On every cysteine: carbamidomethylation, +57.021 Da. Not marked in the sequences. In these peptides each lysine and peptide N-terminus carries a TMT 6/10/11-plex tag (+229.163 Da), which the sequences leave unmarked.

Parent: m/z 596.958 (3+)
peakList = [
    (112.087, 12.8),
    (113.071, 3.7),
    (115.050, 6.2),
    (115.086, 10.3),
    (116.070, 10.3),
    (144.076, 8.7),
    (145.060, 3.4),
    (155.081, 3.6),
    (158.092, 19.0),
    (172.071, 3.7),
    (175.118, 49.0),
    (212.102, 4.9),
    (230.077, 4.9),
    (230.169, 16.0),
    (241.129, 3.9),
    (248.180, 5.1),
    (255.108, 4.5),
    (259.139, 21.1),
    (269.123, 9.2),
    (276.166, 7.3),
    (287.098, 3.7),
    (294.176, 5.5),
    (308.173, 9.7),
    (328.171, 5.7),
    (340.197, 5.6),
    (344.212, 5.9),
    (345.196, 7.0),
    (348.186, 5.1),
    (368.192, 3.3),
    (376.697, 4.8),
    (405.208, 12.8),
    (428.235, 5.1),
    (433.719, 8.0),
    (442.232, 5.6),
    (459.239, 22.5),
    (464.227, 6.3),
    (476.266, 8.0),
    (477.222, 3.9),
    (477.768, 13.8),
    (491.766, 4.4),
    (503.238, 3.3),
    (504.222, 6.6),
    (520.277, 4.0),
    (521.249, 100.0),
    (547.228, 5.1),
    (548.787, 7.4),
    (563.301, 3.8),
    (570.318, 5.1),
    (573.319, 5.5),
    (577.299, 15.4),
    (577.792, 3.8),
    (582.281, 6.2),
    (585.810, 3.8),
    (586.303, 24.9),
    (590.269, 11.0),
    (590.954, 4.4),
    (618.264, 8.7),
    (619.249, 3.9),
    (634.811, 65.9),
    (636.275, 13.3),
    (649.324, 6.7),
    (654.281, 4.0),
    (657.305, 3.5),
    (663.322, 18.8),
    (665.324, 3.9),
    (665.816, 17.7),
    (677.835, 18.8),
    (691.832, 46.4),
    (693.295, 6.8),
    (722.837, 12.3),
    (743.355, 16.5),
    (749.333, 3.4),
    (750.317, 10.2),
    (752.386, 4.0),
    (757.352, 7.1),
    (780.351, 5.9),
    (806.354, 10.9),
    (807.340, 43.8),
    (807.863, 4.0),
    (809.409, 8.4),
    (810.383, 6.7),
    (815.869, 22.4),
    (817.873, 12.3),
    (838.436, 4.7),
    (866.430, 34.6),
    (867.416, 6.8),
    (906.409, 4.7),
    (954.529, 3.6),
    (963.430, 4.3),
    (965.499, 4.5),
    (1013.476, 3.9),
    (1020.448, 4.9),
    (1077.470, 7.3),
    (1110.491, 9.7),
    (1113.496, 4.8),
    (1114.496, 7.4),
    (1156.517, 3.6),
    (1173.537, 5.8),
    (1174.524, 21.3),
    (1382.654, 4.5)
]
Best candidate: NDRPGGGVGGGN[+0.9840]GGMTR
Match confidence: 99%
Mods: deamidation on N12
Formula: C67[13C]4H118N25[15N]O26S
Monoisotopic mass: 1787.8536 Da
Share of listed intensity explained: 68%
Backbone bonds with an ion: 16 of 16
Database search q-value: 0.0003
Peak labels: immonium R-NH3 at 112.09; int. GG at 115.05; int. PG at 155.08; y1-NH3 at 158.09; int. GGG at 172.07; y1 at 175.12; int. PGG at 212.10; int. GGN[+0.9840] at 230.08; intact tag at 230.17; y2-NH3 at 259.14; int. PGGG at 269.12; y2 at 276.17; int. GGGN[+0.9840] at 287.10; b3(2+) at 308.17; b1 at 344.21; b4-NH3(2+) at 348.19; int. PGGGV at 368.19; b5-NH3(2+) at 376.70; b6-NH3(2+) at 405.21; b7-NH3(2+) at 433.72; b7(2+) at 442.23; b2 at 459.24; y4 at 464.23; b8(2+) at 491.77; y5-H2O at 503.24; y5-NH3 at 504.22; b9(2+) at 520.28; y5 at 521.25; b10(2+) at 548.79; b11(2+) at 577.30; p-H2O(3+) at 590.95; y6-H2O at 618.26; y6-NH3 at 619.25; b12(2+) at 634.81; y6 at 636.28; y15-NH3(2+) at 657.31; b13(2+) at 663.32; y15(2+) at 665.82; b14(2+) at 691.83; y7 at 693.30; y8 at 750.32; b5-NH3 at 752.39; b15(2+) at 757.35; y9 at 807.34; b6-NH3 at 809.41; b7-NH3 at 866.43; y10 at 906.41; y11 at 963.43; b8-NH3 at 965.50; y12 at 1020.45; y13 at 1077.47; y14-H2O at 1156.52; y14 at 1174.52; b14 at 1382.65

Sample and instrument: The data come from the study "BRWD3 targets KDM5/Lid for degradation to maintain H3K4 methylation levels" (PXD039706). The sample was prepared from Drosophila melanogaster. The sample: material: embryos; time: 18-24 h after egg laying; extract: anti-HA immunoprecipitation; mixed conditions: BRWD3-HA IP and Oregon-R control IP, 3 replicates each. Digest: trypsin. Measured on Orbitrap Fusion (HCD).